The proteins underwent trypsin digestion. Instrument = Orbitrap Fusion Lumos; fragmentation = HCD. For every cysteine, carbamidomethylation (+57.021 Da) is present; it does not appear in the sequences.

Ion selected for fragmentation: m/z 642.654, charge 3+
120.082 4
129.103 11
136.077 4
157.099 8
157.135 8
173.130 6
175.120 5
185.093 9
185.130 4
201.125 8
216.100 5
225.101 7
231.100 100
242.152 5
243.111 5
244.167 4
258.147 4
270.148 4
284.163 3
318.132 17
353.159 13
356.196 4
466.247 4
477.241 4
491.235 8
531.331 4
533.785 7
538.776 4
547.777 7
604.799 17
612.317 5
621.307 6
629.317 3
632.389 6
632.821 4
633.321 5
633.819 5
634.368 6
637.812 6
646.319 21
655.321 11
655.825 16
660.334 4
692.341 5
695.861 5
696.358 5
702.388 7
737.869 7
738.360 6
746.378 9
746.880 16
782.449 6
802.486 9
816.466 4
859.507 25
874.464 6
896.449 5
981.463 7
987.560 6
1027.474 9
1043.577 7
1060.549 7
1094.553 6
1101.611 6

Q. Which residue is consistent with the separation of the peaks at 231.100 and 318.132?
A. gap=87.032; residue=serine (S); residue mass=87.032

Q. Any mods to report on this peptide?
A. No modification to report.

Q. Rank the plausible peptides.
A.
  TNHIGHTGYLNTVTVSPD (99%)

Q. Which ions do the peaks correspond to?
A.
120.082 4 unassigned
129.103 11 unassigned
136.077 4 immonium Y
157.099 8 internal-SP-CO
157.135 8 unassigned
173.130 6 internal-TV-CO
175.120 5 unassigned
185.093 9 internal-SP
185.130 4 unassigned
201.125 8 internal-TV
216.100 5 b2+
225.101 7 unassigned
231.100 100 y2+
242.152 5 unassigned
243.111 5 unassigned
244.167 4 unassigned
258.147 4 unassigned
270.148 4 unassigned
284.163 3 internal-VSP
318.132 17 y3+
353.159 13 b3+
356.196 4 unassigned
466.247 4 b4+
477.241 4 unassigned
491.235 8 b9++
531.331 4 unassigned
533.785 7 unassigned
538.776 4 b10-H2O++
547.777 7 b10++
604.799 17 b11++
612.317 5 unassigned
621.307 6 unassigned
629.317 3 unassigned
632.389 6 unassigned
632.821 4 unassigned
633.321 5 unassigned
633.819 5 unassigned
634.368 6 unassigned
637.812 6 unassigned
646.319 21 b12-H2O++
655.321 11 b12++
655.825 16 b12++ isotope
660.334 4 unassigned
692.341 5 unassigned
695.861 5 unassigned
696.358 5 unassigned
702.388 7 unassigned
737.869 7 unassigned
738.360 6 unassigned
746.378 9 b14-H2O++
746.880 16 unassigned
782.449 6 unassigned
802.486 9 unassigned
816.466 4 unassigned
859.507 25 unassigned
874.464 6 unassigned
896.449 5 unassigned
981.463 7 b9+
987.560 6 unassigned
1027.474 9 unassigned
1043.577 7 unassigned
1060.549 7 unassigned
1094.553 6 b10+
1101.611 6 unassigned

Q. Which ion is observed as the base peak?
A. m/z: 231.100 | Ion: y2+ | Description: the last 2 residues (PD), charge 1+

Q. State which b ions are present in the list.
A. b2, b3, b4, b9, b10, b11 and b12.

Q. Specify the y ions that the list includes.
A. y2 and y3.